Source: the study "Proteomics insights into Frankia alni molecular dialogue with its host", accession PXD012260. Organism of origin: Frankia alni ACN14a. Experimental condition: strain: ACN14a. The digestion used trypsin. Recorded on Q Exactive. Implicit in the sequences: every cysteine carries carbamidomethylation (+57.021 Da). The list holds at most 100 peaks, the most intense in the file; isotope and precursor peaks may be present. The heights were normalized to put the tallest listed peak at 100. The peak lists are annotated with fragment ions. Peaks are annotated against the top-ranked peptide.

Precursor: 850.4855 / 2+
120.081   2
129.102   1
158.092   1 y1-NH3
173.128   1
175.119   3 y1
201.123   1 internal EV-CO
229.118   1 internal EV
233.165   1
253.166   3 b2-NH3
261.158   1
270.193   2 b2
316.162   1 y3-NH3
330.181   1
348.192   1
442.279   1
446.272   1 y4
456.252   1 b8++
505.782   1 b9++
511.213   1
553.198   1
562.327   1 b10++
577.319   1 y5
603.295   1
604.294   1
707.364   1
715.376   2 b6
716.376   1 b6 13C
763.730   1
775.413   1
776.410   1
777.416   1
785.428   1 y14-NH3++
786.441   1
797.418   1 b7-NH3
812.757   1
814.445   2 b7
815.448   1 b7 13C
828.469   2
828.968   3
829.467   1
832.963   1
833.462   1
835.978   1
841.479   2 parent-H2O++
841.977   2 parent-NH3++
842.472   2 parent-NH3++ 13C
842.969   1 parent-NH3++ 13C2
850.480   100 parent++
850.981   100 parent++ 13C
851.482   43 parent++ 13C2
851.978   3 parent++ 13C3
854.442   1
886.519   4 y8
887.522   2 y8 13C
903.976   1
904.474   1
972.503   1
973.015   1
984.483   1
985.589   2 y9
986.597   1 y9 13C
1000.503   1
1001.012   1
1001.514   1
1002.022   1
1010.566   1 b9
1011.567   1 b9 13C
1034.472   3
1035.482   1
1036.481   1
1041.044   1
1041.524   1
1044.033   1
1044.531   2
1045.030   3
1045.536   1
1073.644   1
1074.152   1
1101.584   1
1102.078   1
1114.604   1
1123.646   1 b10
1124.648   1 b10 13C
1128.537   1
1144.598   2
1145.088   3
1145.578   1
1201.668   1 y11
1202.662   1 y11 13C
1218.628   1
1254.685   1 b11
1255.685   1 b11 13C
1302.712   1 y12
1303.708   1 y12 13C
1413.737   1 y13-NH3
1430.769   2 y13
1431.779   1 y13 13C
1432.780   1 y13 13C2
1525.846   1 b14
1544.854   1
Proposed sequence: LRQTSEVPVIMLTGR - 0.90
Monoisotopic mass: 1698.9451 Da | Mass error: +6.7 ppm | Matched intensity: 84% | Cleavages seen: 10 of 14 | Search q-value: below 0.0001 | Protein: Two-component system response regulator (FRAAL6583, Q0RBI0) | Protein positions: 40-54 | Neutral mass: 1698.956 Da | Order not shown by the fragments: L1-R2, S5-E6, L12-G14